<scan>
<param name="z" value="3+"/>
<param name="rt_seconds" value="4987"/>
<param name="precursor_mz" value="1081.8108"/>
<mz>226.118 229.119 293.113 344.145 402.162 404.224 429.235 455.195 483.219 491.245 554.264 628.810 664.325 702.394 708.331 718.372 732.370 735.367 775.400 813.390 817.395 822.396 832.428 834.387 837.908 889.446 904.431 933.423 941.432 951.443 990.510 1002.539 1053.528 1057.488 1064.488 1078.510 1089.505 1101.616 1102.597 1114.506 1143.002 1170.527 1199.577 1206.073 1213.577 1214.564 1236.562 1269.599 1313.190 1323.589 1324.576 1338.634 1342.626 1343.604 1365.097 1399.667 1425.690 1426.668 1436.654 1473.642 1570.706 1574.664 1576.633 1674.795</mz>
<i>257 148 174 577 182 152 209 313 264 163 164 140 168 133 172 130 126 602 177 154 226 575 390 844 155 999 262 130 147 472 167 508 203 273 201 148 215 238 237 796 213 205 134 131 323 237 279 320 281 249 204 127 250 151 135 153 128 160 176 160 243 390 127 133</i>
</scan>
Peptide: IDDIYGDQHLVCTCPPMEVYESPFSEQK (99%)
Mods: none
Chemical formula: C142H211N33O48S3
Cleavages seen: 14 of 27
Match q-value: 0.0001
Measured neutral mass: 3242.411 Da
Order not shown by the fragments: I1-D2, I4-L10, C12-T13, P16-M17, P23-F24, S25-K28
Peak identities:
491.245: y4
735.367: y6
822.396: y7
951.443: y8
1114.506: y9
1213.577: y10
1342.626: y11
1570.706: y13
834.387: y14++
229.119: b2
344.145: b3
1170.527: b10
1269.599: b11
1473.642: b13
933.423: y8-H2O
455.195: internal-PPME
554.264: internal-PPMEV

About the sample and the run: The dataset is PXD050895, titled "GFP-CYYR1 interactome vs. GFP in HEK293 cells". This one is from Homo sapiens. Sample conditions: strain: HEK293; material: cell lysate; extract: GFP-Trap affinity pull-down. The peptides result from digestion with trypsin. Spectra from Q Exactive HF-X, fragmentation method HCD.